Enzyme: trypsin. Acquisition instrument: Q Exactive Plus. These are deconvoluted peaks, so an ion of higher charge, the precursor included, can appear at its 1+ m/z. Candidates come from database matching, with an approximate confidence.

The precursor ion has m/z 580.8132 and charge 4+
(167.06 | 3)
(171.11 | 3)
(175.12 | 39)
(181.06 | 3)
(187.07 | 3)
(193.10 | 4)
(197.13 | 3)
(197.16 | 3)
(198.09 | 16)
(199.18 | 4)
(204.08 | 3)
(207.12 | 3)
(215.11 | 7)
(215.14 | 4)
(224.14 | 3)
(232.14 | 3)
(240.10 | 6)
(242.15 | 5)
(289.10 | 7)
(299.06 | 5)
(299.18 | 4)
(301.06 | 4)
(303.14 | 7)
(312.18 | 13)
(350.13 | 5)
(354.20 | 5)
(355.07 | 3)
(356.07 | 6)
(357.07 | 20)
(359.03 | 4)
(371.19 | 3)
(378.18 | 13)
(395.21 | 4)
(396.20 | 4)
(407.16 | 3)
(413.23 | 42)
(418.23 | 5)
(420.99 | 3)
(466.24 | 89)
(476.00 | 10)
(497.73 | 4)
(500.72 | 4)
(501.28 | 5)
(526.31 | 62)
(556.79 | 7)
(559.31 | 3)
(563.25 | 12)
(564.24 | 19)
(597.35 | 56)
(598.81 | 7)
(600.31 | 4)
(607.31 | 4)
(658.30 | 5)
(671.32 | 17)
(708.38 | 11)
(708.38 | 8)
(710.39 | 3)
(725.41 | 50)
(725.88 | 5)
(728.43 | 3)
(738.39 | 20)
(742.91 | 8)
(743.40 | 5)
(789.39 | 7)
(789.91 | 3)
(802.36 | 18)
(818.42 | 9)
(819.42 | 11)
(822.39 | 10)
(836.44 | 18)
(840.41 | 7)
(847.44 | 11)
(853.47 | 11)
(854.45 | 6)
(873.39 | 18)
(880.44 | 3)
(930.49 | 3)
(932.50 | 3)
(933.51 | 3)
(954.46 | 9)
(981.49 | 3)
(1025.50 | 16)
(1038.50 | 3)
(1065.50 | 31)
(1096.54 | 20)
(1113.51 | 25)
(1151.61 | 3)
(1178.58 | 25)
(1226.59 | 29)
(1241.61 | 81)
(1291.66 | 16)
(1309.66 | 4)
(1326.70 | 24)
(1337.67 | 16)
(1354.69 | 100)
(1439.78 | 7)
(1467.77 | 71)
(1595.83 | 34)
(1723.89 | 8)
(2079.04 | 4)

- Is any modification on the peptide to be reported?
  No, nothing to report.

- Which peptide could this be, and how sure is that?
  KLGYTFHHQELLQQALTHR (confidence 0.99)

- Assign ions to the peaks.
  175.12 -> y1 | 312.18 -> y2 | 413.23 -> y3 | 207.12 -> y3 2+ | 526.31 -> y4 | 597.35 -> y5 | 299.18 -> y5 2+ | 725.41 -> y6 | 853.47 -> y7 | 2079.04 -> y17 | 710.39 -> b6 | 847.44 -> b7 | 556.79 -> b9 2+ | 1241.61 -> b10 | 1354.69 -> b11 | 1467.77 -> b12 | 1595.83 -> b13 | 1723.89 -> b14 | 396.20 -> y3-NH3 | 708.38 -> y6-NH3 | 354.20 -> y6-H2O 2+ | 836.44 -> y7-NH3 | 418.23 -> y7-H2O 2+ | 1337.67 -> b11-NH3 | 725.88 -> b12-NH3 2+ | 789.91 -> b13-NH3 2+ | 1326.70 -> a11 | 1439.78 -> a12 | 171.11 -> int LG | 197.13 -> int LT-H2O | 215.14 -> int LT | 242.15 -> int LQ | 371.19 -> int QEL

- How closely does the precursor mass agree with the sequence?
  The mass error is 0.0 ppm, as the calculated m/z is 580.8132.

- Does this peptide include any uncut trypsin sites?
  1 in total, after K1.

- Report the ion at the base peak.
  Identity of m/z 1354.69: b11 - the first 11 residues (KLGYTFHHQEL), charge 1+.